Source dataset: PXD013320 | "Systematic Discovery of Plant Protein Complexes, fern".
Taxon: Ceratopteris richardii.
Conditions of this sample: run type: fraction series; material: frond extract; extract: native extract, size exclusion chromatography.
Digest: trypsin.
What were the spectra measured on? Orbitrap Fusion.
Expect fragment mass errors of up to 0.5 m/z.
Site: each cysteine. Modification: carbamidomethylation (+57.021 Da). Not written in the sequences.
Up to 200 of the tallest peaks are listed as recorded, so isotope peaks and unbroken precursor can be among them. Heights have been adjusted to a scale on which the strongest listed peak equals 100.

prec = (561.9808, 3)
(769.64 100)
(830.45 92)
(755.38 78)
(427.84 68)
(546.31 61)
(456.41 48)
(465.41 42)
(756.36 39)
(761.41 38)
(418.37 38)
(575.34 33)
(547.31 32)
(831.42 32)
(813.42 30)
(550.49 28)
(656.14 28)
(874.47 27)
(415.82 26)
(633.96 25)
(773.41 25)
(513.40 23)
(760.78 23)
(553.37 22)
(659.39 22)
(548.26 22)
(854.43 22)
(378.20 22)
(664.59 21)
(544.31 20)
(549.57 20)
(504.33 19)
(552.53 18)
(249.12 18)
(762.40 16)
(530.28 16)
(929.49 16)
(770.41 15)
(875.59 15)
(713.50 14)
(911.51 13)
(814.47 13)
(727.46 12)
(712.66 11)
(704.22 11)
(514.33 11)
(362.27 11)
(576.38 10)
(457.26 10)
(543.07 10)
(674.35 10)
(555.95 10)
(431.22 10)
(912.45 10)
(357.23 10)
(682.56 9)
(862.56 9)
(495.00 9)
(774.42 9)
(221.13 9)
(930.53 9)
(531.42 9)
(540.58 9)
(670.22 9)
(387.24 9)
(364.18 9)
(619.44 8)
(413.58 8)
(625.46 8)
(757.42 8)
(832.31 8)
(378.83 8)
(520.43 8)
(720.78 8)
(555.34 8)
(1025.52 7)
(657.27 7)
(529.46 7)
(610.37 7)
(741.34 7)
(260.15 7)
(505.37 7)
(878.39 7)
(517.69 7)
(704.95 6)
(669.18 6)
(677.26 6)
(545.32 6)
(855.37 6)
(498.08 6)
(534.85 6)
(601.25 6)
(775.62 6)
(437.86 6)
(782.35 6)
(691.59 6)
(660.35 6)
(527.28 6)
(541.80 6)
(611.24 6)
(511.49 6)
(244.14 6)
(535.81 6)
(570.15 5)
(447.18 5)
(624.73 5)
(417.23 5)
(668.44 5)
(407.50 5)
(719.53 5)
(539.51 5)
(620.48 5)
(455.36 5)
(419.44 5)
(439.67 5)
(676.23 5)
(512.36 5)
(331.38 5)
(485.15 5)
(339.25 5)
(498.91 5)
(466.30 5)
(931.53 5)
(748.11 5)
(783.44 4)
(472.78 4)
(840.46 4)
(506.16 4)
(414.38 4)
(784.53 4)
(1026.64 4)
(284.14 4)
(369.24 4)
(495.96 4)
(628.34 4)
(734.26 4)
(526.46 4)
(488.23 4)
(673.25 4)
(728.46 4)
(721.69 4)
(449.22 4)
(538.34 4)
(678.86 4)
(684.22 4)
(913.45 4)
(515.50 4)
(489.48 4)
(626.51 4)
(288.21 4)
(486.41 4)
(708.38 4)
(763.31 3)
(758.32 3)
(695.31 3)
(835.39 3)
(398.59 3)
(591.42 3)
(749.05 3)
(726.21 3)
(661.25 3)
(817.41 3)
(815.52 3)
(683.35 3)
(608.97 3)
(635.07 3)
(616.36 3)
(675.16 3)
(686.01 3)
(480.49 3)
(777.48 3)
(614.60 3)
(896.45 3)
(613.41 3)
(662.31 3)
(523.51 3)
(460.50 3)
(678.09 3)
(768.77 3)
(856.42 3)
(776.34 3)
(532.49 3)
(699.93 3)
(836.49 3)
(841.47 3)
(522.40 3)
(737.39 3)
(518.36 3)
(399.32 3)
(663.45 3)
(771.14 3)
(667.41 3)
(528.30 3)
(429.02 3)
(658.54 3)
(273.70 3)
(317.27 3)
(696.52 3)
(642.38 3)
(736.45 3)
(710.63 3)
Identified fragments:
y2	260.15
y4	418.37
y5	546.31
y6	659.39
y7	773.41
y7++	387.24
y8	830.45
y8++	415.82
y9	929.49
y9++	465.41
y13++	664.59
b2	244.14
b3	357.23
b7	755.38
b8	854.43
b8++	427.84
b9	911.51
b9++	456.41
b10	1025.52
b10++	513.40
b12++	633.96
b15++	769.64
y4 13C	419.44
y6 13C	660.35
b7 13C	756.36
y7 13C	774.42
y8 13C	831.42
b8 13C	855.37
b9 13C	912.45
y9 13C	930.53
b10 13C	1026.64
Putative peptide: DKLPSDVVGNIQSAIK
ID confidence: firm, 99%
Calculated monoisotopic mass: 1682.9203 Da | Mass error: +0.2 ppm | Cleavages seen: 10 of 15 | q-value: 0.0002 | Source protein: Uncharacterized protein (KP509_08G030000, A0A8T2UF86) | Protein's organism: Ceratopteris richardii | Neutral mass: 1682.921 Da | Order not shown by the fragments: D1-K2, P4-V7, S13-A14